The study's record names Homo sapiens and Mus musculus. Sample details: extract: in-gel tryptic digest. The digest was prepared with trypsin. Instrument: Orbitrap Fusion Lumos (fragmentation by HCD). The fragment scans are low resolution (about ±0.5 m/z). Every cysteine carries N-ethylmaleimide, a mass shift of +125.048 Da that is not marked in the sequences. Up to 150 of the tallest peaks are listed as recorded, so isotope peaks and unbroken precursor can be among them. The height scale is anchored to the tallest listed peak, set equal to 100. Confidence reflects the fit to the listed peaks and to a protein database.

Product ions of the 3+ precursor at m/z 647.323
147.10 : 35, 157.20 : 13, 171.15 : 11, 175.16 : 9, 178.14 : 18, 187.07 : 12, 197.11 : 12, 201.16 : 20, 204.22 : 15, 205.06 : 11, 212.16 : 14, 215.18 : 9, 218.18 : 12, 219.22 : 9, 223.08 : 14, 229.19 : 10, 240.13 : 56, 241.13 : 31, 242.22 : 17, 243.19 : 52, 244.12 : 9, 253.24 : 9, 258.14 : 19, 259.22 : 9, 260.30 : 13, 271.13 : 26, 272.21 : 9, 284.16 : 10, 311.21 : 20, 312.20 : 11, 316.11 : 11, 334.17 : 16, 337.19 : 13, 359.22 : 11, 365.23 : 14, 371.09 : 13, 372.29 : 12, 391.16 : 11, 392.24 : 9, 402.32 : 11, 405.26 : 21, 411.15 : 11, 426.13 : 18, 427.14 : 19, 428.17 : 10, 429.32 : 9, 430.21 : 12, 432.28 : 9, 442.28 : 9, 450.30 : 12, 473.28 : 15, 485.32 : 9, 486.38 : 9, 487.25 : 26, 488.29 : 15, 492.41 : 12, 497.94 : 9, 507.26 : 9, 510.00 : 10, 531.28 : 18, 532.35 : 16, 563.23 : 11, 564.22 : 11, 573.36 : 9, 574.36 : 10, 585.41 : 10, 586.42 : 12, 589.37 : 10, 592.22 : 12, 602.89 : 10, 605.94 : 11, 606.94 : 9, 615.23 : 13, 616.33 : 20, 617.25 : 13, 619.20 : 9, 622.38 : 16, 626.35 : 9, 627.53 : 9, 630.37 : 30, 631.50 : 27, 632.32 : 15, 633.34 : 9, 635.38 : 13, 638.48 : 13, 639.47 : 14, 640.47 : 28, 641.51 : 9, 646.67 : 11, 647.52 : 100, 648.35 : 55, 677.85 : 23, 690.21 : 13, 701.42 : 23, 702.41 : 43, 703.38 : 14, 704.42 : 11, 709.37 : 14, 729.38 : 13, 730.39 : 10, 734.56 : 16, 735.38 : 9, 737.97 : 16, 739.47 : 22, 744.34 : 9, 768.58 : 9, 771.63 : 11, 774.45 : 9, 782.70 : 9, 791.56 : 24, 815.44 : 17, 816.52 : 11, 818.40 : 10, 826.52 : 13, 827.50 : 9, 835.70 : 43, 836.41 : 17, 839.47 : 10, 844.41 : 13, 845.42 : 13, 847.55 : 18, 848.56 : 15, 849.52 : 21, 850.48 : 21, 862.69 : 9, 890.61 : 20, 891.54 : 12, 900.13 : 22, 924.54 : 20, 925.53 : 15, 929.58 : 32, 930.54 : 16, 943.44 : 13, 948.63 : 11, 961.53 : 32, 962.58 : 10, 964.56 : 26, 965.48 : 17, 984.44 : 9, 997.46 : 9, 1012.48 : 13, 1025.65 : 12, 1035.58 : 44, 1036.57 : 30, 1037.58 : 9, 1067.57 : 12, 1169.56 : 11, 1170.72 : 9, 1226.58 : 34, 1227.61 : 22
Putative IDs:
- (+42.01)-VESDLKGPEVDIEGPEGK	good
PTMs: acetylation on the N-terminus
Share of listed intensity explained: 18%
Organism: Homo sapiens
Precursor neutral mass: 1938.947 Da
Residues the ladder does not order: S3-D4, P8-E9, P15-E16
Identified fragments: 147.10 [y(1)] | 204.22 [y(2)] | 243.19 [a(2)] | 271.13 [b(2)] | 430.21 [y(4)] | 473.28 [b(4)] | 487.25 [y(5)] | 585.41 [y(11)²⁺] | 586.42 [b(5)] | 616.33 [y(6)] | 677.85 [y(13)²⁺] | 729.38 [y(7)] | 734.56 [y(14)²⁺] | 835.70 [y(16)²⁺] | 844.41 [y(8)] | 900.13 [y(17)²⁺] | 943.44 [y(9)] | 997.46 [b(9)] | 1169.56 [y(11)] | 1170.72 [y(11)+i] | 1226.58 [y(12)] | 1227.61 [y(12)+i]